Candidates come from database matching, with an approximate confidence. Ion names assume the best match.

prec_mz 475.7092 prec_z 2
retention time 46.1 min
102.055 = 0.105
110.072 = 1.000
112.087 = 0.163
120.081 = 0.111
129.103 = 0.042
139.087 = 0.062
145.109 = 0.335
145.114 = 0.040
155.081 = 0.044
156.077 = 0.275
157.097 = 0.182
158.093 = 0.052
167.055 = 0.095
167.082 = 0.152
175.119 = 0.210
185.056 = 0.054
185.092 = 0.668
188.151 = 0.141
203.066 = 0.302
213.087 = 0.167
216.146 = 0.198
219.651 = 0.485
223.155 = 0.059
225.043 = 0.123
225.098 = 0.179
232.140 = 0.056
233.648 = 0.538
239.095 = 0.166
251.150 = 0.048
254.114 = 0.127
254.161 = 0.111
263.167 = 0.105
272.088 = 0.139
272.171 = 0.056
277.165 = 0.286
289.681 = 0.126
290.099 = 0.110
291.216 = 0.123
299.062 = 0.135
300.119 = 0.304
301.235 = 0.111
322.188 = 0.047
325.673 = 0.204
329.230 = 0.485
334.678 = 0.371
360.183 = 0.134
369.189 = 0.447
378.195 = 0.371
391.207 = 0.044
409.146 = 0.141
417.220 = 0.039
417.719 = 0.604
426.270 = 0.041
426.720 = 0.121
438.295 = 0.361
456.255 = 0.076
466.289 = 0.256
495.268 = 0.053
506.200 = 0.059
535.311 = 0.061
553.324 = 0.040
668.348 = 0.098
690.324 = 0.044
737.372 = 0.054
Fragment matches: 110.07 immonium H, 185.09 y2-H3PO4, 329.23 b2, 369.19 b6-H3PO4^2, 334.68 b5^2, 438.30 a3, 145.11 tag ion, 300.12 y3-H3PO4, 203.07 internal SD, 277.17 b4^2, 466.29 b3, 325.67 b5-H2O^2, 216.15 b1, 225.10 internal HS, 188.15 a1, 426.72 precursor-H3PO4^2, 301.24 a2, 668.35 b5, 535.31 b4-H2O, 223.16 internal LH-CO, 185.06 internal SD-H2O, 737.37 b6-H3PO4, 251.15 internal LH, 553.32 b4
Proposed sequence: [iTRAQ4plex]-ALHSDS[Phospho]P (0.99)
Error: +1.1 ppm | Explained intensity: 52% | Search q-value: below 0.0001 | Protein: Zinc finger protein 513 (Znf513, Q6PD29)

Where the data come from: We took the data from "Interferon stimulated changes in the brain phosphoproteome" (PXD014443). Sample species: Mus musculus. Experimental condition: material: primary astrocytes; extract: singly phosphorylated peptides; fraction: 2. The peptides come from proteins digested with trypsin. Spectra from Q Exactive.